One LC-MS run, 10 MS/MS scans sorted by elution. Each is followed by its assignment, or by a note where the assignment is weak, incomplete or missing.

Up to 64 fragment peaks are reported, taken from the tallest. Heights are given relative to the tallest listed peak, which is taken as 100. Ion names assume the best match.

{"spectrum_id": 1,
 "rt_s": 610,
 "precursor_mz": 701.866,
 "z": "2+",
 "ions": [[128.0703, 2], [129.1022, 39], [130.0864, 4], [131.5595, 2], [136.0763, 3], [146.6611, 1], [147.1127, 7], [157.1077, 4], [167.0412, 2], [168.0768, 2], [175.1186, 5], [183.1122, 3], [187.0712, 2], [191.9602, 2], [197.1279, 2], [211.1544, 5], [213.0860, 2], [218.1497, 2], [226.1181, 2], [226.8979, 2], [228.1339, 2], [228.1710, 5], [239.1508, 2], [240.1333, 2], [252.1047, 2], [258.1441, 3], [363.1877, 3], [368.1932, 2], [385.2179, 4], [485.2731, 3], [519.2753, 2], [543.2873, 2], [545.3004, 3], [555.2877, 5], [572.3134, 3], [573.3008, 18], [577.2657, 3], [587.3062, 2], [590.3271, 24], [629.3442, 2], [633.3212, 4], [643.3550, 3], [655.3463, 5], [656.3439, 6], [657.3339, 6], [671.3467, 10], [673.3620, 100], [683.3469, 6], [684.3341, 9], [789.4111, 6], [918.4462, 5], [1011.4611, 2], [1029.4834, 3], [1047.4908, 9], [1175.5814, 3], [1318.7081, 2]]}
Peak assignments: 147.1127 [y1 +K] | 363.1877 [y3 +SE] | 519.2753 [y4 +K[+27.9949]] | 633.3212 [y5 +N] | 789.4111 [y7 +GV] | 918.4462 [y8 +E] | 1047.4908 [y9 +E] | 1175.5814 [y10 +K] | 673.3620 [y12²⁺ +AV] | 228.1339 [b3 +GAV] | 485.2731 [b5 +KE] | 671.3467 [b7 +EG] | 129.1022 [y1-H2O] | 130.0864 [y1-NH3] | 258.1441 [y2-H2O] | 1029.4834 [y9-H2O] | 555.2877 [b11-H2O²⁺] | 187.0712 [int(EG)] | 228.1710 [int(VK)]
Sequence: GAVKEEGVNK[+27.9949]SEK
Confidence in the match: 90%
Intensity explained: 60%
Protein: Poly [ADP-ribose] polymerase (Parp1, Q921K2)
Precursor neutral mass: 1401.717 Da

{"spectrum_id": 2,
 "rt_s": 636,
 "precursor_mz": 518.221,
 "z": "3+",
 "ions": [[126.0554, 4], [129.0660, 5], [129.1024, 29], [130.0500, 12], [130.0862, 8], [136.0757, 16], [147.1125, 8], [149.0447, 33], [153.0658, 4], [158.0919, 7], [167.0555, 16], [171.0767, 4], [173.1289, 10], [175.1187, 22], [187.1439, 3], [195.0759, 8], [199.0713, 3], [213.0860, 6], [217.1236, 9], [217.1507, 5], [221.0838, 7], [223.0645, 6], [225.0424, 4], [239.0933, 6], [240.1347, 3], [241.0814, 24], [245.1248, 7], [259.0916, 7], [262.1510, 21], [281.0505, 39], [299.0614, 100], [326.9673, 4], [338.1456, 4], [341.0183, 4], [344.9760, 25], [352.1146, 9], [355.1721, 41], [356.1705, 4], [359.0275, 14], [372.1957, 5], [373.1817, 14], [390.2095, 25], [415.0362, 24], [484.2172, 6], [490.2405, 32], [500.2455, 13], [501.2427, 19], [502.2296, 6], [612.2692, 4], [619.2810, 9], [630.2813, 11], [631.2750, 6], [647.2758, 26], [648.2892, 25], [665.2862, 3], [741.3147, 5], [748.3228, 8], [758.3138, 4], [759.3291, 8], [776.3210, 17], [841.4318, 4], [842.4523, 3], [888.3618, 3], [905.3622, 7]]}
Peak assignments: 175.1187 [y1 +R] | 262.1510 [y2 +S] | 390.2095 [y3 +Q] | 501.2427 [y4 +E[-18.0106]] | 630.2813 [y5 +E] | 759.3291 [y6 +E] | 888.3618 [y7 +E] | 373.1817 [b3 +ESR] | 665.2862 [b5 +YE] | 158.0919 [y1-NH3] | 245.1248 [y2-NH3] | 372.1957 [y3-H2O] | 484.2172 [y4-NH3] | 612.2692 [y5-H2O] | 741.3147 [y6-H2O] | 199.0713 [b2-H2O] | 355.1721 [b3-H2O] | 647.2758 [b5-H2O] | 776.3210 [b6-H2O] | 905.3622 [b7-H2O] | 136.0757 [imm. Y]
Sequence: ESRYEEEEE[-18.0106]QSR
Confidence in the match: 50%
Not ruled out: ESRYEEE[-18.0106]EEQSR, 20%; ESRYEE[-18.0106]EEEQSR, 10%; something unlisted, 20%
Precursor neutral mass: 1551.641 Da

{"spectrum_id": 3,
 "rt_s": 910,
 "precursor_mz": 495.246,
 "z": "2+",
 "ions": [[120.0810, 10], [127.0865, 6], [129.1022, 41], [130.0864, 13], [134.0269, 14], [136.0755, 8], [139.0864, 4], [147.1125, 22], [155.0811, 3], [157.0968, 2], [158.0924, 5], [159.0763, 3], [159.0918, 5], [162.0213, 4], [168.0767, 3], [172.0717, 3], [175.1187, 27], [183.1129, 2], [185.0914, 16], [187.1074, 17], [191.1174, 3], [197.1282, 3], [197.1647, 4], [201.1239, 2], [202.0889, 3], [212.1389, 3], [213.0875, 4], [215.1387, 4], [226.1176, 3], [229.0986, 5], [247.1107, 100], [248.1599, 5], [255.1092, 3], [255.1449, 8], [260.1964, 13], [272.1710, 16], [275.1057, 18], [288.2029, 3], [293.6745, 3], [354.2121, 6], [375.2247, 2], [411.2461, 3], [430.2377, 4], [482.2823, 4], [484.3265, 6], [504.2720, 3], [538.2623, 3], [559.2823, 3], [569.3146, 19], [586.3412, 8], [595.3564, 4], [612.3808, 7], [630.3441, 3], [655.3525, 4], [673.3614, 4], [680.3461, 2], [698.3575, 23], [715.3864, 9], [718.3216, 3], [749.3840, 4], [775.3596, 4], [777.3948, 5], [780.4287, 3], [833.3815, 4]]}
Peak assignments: 175.1187 [y1 +R] | 272.1710 [y2 +P] | 586.3412 [y5 +SAR] | 293.6745 [y5²⁺] | 715.3864 [y6 +E] | 275.1057 [b2 +C[+58.0055]L] | 718.3216 [b6] | 158.0924 [y1-NH3] | 255.1449 [y2-NH3] | 411.2461 [y3-NH3] | 482.2823 [y4-NH3] | 569.3146 [y5-NH3] | 698.3575 [y6-NH3] | 134.0269 [a1] | 247.1107 [a2] | 159.0763 [int(SA)]
Sequence: C[+58.0055]LESARPR
Confidence in the match: 60%
Not ruled out: something unlisted, 40%
Precursor neutral mass: 988.477 Da

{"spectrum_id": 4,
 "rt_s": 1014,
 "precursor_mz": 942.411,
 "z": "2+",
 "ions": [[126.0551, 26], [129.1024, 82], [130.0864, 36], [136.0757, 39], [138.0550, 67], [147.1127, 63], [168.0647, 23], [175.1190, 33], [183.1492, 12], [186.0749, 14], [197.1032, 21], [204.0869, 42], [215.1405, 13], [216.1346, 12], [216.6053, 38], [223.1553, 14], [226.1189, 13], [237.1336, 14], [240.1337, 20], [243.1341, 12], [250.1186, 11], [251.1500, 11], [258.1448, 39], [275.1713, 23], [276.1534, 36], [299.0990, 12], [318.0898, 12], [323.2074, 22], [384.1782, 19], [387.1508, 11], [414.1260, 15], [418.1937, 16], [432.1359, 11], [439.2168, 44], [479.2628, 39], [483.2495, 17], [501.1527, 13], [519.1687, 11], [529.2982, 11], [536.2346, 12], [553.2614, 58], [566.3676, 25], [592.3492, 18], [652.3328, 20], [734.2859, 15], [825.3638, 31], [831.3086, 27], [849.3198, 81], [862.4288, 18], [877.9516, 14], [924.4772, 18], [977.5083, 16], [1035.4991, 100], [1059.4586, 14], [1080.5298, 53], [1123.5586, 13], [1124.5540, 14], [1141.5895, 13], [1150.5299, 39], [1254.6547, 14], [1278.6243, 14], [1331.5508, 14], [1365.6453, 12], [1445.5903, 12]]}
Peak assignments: -
Sequence: unassigned
Precursor neutral mass: 1882.807 Da

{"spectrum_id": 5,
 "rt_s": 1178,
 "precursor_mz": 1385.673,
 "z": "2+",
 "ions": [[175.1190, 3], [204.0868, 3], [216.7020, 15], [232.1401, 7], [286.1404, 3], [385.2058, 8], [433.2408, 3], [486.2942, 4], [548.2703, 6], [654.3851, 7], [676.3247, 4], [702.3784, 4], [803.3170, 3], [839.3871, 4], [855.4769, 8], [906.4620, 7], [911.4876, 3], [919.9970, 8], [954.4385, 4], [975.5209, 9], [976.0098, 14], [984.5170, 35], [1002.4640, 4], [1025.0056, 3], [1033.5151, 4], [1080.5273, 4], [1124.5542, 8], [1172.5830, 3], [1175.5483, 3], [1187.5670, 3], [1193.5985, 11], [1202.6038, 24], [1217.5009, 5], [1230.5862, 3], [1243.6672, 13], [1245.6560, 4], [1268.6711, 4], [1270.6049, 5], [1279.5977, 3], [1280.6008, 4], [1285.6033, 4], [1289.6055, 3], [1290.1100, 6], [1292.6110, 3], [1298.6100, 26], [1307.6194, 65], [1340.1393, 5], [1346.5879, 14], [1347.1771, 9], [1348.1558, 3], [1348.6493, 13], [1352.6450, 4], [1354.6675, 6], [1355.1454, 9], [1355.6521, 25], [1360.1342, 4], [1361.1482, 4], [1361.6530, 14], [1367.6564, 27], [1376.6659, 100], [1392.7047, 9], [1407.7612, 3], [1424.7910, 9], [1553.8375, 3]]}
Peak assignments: 175.1190 [y1 +R] | 232.1401 [y2 +G] | 1424.7910 [y15] | 1553.8375 [y16 +E] | 855.4769 [y17²⁺ +R] | 919.9970 [y18²⁺ +E] | 984.5170 [y19²⁺ +E] | 1202.6038 [y23²⁺] | 803.3170 [b8] | 1217.5009 [b11 +EER] | 1298.6100 [b26²⁺] | 1407.7612 [y15-NH3] | 911.4876 [y18-NH3²⁺] | 975.5209 [y19-H2O²⁺] | 976.0098 [y19-NH3²⁺] | 1033.5151 [y20-NH3²⁺] | 1193.5985 [y23-H2O²⁺] | 1348.1558 [y26-H2O²⁺] | 1348.6493 [y26-NH3²⁺] | 1289.6055 [b26-H2O²⁺] | 1290.1100 [b26-NH3²⁺] | 1376.6659 [p-H2O²⁺]
Sequence: GPPDFSSDEEREPTPVLGSGASVGR[+14.0157]GR
Confidence in the match: 30%
Not ruled out: something unlisted, 70%
Precursor neutral mass: 2769.331 Da

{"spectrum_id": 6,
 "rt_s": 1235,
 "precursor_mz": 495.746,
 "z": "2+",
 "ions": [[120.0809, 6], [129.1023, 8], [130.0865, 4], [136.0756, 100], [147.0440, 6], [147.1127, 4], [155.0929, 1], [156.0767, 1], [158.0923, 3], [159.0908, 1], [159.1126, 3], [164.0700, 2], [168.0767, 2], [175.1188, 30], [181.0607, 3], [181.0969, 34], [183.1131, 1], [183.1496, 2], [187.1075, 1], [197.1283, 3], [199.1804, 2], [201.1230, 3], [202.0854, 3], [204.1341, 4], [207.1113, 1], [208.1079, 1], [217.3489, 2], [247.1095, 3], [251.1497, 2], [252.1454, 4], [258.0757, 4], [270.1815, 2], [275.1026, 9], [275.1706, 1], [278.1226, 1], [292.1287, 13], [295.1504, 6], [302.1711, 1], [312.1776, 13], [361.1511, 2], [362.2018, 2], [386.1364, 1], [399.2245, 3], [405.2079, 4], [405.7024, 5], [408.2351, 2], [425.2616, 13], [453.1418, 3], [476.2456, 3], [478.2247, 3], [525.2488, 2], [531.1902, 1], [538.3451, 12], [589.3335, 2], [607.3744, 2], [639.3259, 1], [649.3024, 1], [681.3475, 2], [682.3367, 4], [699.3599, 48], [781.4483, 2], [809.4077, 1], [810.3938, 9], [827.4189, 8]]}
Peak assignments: 175.1188 [y1 +R] | 312.1776 [y2 +H] | 425.2616 [y3 +L] | 538.3451 [y4 +L] | 699.3599 [y5 +C[+58.0055]] | 827.4189 [y6 +Q] | 292.1287 [b2 +YQ] | 453.1418 [b3 +C[+58.0055]] | 158.0923 [y1-NH3] | 295.1504 [y2-NH3] | 408.2351 [y3-NH3] | 682.3367 [y5-NH3] | 810.3938 [y6-NH3] | 405.7024 [y6-NH3²⁺] | 275.1026 [b2-NH3] | 251.1497 [int(LH)] | 525.2488 [int(C[+58.0055]LLH)] | 136.0756 [imm. Y]
Sequence: YQC[+58.0055]LLHR
Confidence in the match: 90%
Precursor neutral mass: 989.477 Da

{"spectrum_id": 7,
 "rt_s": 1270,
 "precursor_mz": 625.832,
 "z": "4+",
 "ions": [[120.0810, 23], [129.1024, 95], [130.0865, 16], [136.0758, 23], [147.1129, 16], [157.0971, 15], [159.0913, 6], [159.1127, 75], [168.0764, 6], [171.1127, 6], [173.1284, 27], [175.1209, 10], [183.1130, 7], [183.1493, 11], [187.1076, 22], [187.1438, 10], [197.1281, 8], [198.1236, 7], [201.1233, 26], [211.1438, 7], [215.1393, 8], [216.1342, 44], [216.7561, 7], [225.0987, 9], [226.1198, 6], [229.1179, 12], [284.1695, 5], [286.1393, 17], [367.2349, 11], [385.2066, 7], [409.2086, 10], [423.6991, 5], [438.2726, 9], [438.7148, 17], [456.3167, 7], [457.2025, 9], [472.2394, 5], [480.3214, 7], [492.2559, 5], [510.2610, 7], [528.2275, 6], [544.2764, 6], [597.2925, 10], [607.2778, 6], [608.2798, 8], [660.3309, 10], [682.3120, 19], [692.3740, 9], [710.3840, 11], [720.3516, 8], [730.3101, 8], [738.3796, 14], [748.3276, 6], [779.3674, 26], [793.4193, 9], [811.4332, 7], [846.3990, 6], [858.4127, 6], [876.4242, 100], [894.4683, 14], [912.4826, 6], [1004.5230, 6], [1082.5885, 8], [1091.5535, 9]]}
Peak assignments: -
Sequence: no peptide assigned
Precursor neutral mass: 2499.299 Da

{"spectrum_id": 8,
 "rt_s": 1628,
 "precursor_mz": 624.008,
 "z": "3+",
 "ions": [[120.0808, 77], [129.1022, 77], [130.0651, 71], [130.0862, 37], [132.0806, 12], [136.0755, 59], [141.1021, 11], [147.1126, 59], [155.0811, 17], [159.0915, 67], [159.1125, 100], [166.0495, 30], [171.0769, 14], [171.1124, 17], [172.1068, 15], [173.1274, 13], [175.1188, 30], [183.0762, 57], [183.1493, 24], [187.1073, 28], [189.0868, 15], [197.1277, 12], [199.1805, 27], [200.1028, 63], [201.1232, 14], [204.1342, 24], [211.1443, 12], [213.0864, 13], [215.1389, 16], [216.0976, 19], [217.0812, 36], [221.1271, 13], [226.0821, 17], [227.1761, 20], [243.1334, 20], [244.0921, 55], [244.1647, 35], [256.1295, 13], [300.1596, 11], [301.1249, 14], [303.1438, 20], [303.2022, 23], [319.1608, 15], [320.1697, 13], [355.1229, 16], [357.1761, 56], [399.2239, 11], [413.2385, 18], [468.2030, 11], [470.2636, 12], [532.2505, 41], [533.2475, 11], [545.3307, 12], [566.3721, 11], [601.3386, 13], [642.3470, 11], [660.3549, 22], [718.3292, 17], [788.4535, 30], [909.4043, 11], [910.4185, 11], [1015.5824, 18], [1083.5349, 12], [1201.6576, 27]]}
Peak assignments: 147.1126 [y1 +K] | 303.2022 [y2 +K[+27.9949]] | 545.3307 [y4 +EL] | 660.3549 [y5 +D] | 788.4535 [y6 +K] | 1015.5824 [y8 +NI] | 1201.6576 [y9 +W] | 601.3386 [y9²⁺] | 200.1028 [b2 +AQ] | 129.1022 [y1-H2O] | 130.0862 [y1-NH3] | 642.3470 [y5-H2O] | 183.0762 [b2-NH3] | 172.1068 [a2] | 357.1761 [int(NEL)] | 399.2239 [int(ELK[+27.9949])] | 470.2636 [int(NELI)] | 159.0915 [imm. W]
Sequence: AQNELIWNIKDELK[+27.9949]K
Confidence in the match: 90%
Intensity explained: 36%
Protein: Poly [ADP-ribose] polymerase 1 (Parp1, P11103)
Precursor neutral mass: 1869.002 Da

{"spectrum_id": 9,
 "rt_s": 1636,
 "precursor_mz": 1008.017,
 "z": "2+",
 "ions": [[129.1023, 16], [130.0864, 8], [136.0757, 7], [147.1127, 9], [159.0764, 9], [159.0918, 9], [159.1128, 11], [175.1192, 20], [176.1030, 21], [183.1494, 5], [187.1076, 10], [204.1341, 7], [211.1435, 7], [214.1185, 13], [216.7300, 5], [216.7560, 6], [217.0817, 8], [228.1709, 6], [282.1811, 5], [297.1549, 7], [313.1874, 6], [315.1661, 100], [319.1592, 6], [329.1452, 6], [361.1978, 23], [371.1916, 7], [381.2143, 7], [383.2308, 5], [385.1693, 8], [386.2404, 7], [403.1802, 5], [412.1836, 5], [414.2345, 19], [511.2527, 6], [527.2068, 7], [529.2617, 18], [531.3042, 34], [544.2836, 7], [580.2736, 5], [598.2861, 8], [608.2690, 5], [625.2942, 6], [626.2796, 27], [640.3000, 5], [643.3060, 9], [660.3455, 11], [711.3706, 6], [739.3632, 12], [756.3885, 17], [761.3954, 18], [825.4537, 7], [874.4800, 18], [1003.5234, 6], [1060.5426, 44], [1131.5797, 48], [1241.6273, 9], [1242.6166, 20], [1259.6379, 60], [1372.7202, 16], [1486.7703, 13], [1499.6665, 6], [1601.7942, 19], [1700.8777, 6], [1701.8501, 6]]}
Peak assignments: 175.1192 [y1 +R] | 361.1978 [y2 +W] | 531.3042 [y4 +GI] | 660.3455 [y5 +E] | 761.3954 [y6 +T] | 874.4800 [y7 +L] | 1003.5234 [y8 +E] | 1060.5426 [y9 +G] | 1131.5797 [y10 +A] | 1259.6379 [y11 +Q] | 1372.7202 [y12 +I] | 1486.7703 [y13 +N] | 1601.7942 [y14 +D] | 159.0764 [b2 +TG] | 315.1661 [b3 +K[+27.9949]] | 414.2345 [b4 +V] | 529.2617 [b5 +D] | 643.3060 [b6 +N] | 756.3885 [b7 +I] | 1241.6273 [y11-H2O] | 1242.6166 [y11-NH3] | 297.1549 [b3-H2O] | 511.2527 [b5-H2O] | 625.2942 [b6-H2O] | 626.2796 [b6-NH3] | 739.3632 [b7-NH3] | 386.2404 [a4] | 214.1185 [int(GK[+27.9949])] | 313.1874 [int(GK[+27.9949]V)] | 329.1452 [int(VDN)] | 371.1916 [int(K[+27.9949]VD)] | 159.0918 [imm. W]
Sequence: TGK[+27.9949]VDNIQAGELTEGIWR
Confidence in the match: 90%
Intensity explained: 73%
Protein: FACT complex subunit SSRP1 (Ssrp1, Q08943)
Precursor neutral mass: 2014.019 Da

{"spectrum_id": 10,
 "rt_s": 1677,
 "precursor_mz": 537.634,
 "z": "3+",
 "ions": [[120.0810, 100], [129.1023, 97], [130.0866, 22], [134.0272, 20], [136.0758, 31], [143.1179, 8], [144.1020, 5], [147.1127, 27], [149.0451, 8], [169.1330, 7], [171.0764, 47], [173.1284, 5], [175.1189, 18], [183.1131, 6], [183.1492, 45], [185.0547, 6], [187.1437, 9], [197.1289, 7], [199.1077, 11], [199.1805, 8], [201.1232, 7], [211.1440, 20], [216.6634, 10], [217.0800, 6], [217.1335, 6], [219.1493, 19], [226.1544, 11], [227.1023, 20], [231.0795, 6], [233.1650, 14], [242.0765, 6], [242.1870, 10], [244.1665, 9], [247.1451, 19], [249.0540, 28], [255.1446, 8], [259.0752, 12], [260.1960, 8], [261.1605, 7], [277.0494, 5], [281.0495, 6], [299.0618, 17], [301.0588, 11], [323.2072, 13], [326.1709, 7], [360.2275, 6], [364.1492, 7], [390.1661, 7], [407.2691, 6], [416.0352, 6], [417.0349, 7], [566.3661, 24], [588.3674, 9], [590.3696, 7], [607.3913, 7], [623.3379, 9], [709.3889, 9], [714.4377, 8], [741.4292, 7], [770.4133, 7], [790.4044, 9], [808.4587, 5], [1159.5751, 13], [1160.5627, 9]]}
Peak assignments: 147.1127 [y1 +K] | 260.1960 [y2 +L] | 407.2691 [y3 +F] | 623.3379 [y5 +SE] | 770.4133 [y6 +F] | 1159.5751 [y9 +PEY] | 211.1440 [b2 +PI] | 129.1023 [y1-H2O] | 130.0866 [y1-NH3] | 242.1870 [y2-H2O] | 183.1492 [a2] | 364.1492 [int(FSE)] | 390.1661 [int(PEY)] | 120.0810 [imm. F] | 136.0758 [imm. Y]
Sequence: PIIKPEYFSEFLK
Confidence in the match: 95%
Intensity explained: 44%
Protein: Nibrin (Nbn, Q9R207)
Precursor neutral mass: 1609.880 Da

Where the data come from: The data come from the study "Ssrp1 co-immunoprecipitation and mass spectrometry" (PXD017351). Organism: Mus musculus. The study asks how the histone H2A/H2B chaperone FACT silences endogenous retroviruses in mouse embryonic stem cells. To find Ssrp1 interaction partners, HA-tagged Ssrp1 was immunoprecipitated from mouse embryonic stem cells and compared with cells expressing the HA tag alone. Experimental condition: strain: E14 embryonic stem cells; material: cells; treatment: bait: 3HA-Ssrp1; extract: anti-HA immunoprecipitation. The proteins had been digested by trypsin. The peptide ions were fragmented by HCD; the mass spectrometer was Q Exactive.